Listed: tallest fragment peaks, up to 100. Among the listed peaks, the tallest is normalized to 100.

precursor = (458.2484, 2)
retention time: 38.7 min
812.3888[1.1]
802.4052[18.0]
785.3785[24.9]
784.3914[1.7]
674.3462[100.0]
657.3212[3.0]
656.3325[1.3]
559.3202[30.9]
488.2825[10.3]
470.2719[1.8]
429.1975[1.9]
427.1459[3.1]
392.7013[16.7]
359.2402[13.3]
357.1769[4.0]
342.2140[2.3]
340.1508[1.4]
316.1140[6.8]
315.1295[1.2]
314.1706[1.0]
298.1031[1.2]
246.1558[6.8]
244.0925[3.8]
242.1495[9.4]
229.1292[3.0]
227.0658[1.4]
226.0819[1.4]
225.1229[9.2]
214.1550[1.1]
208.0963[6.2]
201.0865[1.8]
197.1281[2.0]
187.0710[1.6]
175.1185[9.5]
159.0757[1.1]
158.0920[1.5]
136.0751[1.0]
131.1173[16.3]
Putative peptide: IQDEAALR
Match probability: 0.55
Lower-ranked matches: QIDEAALR 0.15
Peak identities, assuming the first:
ion	m/z
y1-NH3	158.0920
y1	175.1185
internal-EA	201.0865
a2	214.1550
b2-NH3	225.1229
b2	242.1495
internal-QD	244.0925
internal-DEA-H2O	298.1031
internal-DEA	316.1140
b3-NH3	340.1508
y3-NH3	342.2140
b3	357.1769
y3	359.2402
y7-H2O^2	392.7013
y5	559.3202
y6-H2O	656.3325
y6-NH3	657.3212
y6	674.3462
y7-H2O	784.3914
y7-NH3	785.3785
y7	802.4052

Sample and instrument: organism=Arabidopsis thaliana. Recorded for this sample: material: leaf; extract: anti-GFP immunoprecipitate, on-bead tryptic digest. Protease for the digest: trypsin. The mass spectrometer was LTQ Orbitrap.